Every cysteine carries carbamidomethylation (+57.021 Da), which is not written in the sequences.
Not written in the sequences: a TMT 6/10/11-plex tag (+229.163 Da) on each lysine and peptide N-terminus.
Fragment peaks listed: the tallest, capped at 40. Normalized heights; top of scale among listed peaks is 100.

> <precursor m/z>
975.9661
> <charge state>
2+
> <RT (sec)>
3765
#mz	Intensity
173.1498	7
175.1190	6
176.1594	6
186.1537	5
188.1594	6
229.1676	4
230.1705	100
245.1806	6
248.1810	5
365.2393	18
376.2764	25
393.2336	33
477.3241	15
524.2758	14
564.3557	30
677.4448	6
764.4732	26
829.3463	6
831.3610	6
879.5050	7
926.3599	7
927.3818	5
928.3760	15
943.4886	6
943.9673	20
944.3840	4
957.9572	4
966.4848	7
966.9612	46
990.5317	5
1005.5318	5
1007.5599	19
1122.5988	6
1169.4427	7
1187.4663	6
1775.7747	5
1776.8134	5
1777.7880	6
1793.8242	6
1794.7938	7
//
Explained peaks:
m/z 376.2764: y1+ +K
m/z 477.3241: y2+ +T
m/z 564.3557: y3+ +S
m/z 677.4448: y4+ +I
m/z 764.4732: y5+ +S
m/z 879.5050: y6+ +D
m/z 1007.5599: y7+ +Q
m/z 1122.5988: y8+ +N(deam)
m/z 393.2336: b1+ +Y
m/z 829.3463: b4+ +M(ox)CE
m/z 944.3840: b5+ +N(deam)
m/z 1187.4663: b7+ +QD
m/z 990.5317: y7-NH3+
m/z 926.3599: b5-H2O+
m/z 1169.4427: b7-H2O+
m/z 365.2393: a1+
m/z 943.9673: parent-CH4SO++
m/z 966.9612: parent-H2O++
m/z 230.1705: tag ion
Putative IDs:
- YM(ox)CEN(deam)QDSISTK, almost certain, 99%
Chemical formula: C75[13C]8H133N17[15N]2O30S2
Precursor error: +3.1 ppm
Backbone bonds with an ion: 9 of 11
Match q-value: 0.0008
Protein: Albumin (ALB, P49822)
Protein positions: 287-298
Precursor neutral mass: 1949.918 Da

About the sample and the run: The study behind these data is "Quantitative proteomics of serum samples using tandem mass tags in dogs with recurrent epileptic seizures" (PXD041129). The sample is from Canis lupus. Peptides were produced with trypsin as the protease. Acquired on Q Exactive.